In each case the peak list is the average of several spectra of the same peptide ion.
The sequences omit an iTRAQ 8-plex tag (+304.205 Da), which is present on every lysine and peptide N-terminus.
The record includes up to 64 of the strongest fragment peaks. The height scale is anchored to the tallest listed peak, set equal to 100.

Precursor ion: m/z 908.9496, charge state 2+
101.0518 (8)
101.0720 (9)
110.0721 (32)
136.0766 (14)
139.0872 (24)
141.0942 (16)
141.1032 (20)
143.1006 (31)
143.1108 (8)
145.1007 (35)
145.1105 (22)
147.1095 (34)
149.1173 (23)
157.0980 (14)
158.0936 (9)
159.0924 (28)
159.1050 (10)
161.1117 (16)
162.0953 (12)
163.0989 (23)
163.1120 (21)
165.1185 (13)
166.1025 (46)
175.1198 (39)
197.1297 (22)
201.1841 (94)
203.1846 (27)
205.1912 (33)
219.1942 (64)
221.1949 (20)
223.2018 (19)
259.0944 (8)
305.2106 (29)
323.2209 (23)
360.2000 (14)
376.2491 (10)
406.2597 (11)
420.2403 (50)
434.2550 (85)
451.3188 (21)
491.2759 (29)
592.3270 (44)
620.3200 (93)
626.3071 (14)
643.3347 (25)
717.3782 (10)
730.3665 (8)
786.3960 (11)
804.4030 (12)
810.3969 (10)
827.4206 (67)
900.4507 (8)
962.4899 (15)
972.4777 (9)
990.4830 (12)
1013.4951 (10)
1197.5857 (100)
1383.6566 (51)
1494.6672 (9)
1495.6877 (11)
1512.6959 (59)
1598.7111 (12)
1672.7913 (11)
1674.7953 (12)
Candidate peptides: {"EGEPSWPSPWGAGR": 0.99}
Modifications: only the fixed ones
Elemental formula: C75[13C]7H117N22[15N]O24
Calculated mass: 1815.8847 Da
Cleavages seen: 10 of 13
Residues the ladder does not order: P9-W10, G11-G13
Assignments: y1-NH3 = 158.0936, W immonium = 159.0924, y1 = 175.1198, intact tag = 305.2106, y4 = 360.2000, a1 = 406.2597, b1 = 434.2550, b2 = 491.2759, a3 = 592.3270, b3 = 620.3200, y6-NH3 = 626.3071, y6 = 643.3347, b4 = 717.3782, y7 = 730.3665, b5-H2O = 786.3960, b5 = 804.4030, y8-NH3 = 810.3969, y8 = 827.4206, prec-NH3^2 = 900.4507, a6 = 962.4899, b6-H2O = 972.4777, b6 = 990.4830, y9 = 1013.4951, y11 = 1197.5857, y13 = 1383.6566

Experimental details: The analysed material came from Escherichia coli. Fragmentation method: HCD.